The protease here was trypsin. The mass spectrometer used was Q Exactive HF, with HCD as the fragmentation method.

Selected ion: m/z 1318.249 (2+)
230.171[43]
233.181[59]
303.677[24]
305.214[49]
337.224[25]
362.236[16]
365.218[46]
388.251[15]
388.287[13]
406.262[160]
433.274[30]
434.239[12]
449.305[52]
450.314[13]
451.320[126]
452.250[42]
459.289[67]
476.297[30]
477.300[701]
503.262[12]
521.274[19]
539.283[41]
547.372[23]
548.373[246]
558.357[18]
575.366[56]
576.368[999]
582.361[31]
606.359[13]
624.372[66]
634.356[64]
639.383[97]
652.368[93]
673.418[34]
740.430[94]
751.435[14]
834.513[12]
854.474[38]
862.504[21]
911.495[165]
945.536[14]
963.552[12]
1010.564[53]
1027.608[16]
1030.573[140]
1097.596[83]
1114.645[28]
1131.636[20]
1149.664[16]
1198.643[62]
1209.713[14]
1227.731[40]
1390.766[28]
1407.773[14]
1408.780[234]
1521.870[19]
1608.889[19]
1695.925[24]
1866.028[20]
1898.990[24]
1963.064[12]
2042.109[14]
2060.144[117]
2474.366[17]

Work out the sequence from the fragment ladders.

From precursor m/z 1318.249 and charge 2+, the neutral mass comes to 2634.483 Da.

Starting from water plus a proton (19.018), the y series reads from the C-terminus:
y1 451.320: +432.302 = K(+304.21)
y2 582.361: +131.041 = M
y3 639.383: +57.022 = G
y4 740.430: +101.047 = T
y5 854.474: +114.044 = N
y6 911.495: +57.021 = G
y7 1010.564: +99.069 = V
y8 1097.596: +87.032 = S
y9 1198.643: +101.047 = T
y11 1408.780: +210.137 = a gap that could be L/I + P
y12 1521.870: +113.090 = L/I
y13 1608.889: +87.019 = S
y14 1695.925: +87.036 = S
y16 1866.028: +170.103 = a gap that could be A + V, or G + L/I
y18 2060.144: +194.116 = a gap consistent with P + P
Delta mass, final y ion to intact peptide (MH+): 575.35 = a gap that could be D + R, after taking off the terminal +304.21

Here is the b series, read from the N-terminus and starting from a proton (1.007):
b1 406.262: +405.255 = T with the terminal +304.21
b2 477.300: +71.038 = A
b3 576.368: +99.068 = V
b4 673.418: +97.050 = P
b ion 1027.608: +354.190 = residues not identified by this step
b ion 1114.645: +87.037 = S
b ion 1227.731: +113.086 = L/I

Across the two ladders, b 673.418 to the complement of y 1866.028: 97.05 = P

The steps fix (+304.21)-TAVPP<170.103>SSL<210.137>TSVGNTGMK(+304.21), where a mass stands for residues that they leave open. L is written for L/I.

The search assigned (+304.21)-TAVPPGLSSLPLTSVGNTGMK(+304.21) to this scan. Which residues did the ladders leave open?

The gap of 170.103 is GL, calculated 170.106.
The gap of 210.137 is PL, calculated 210.137.
Total: 2634.491 Da calculated, 2634.483 Da from the precursor.

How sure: confident
Assigned peaks: 451.320 [y1] | 582.361 [y2] | 639.383 [y3] | 740.430 [y4] | 854.474 [y5] | 911.495 [y6] | 1010.564 [y7] | 1097.596 [y8] | 1198.643 [y9] | 1408.780 [y11] | 1521.870 [y12] | 1608.889 [y13] | 1695.925 [y14] | 1866.028 [y16] | 2060.144 [y18] | 1030.573 [y18²⁺] | 406.262 [b1] | 477.300 [b2] | 576.368 [b3] | 673.418 [b4] | 1027.608 [b8] | 1114.645 [b9] | 1227.731 [b10] | 1390.766 [y11-H2O] | 459.289 [b2-H2O] | 558.357 [b3-H2O] | 1209.713 [b10-H2O] | 449.305 [a2] | 548.373 [a3] | 365.218 [internal-AVPP] | 452.250 [internal-PPGLS] | 539.283 [internal-PPGLSS] | 305.214 [whole tag]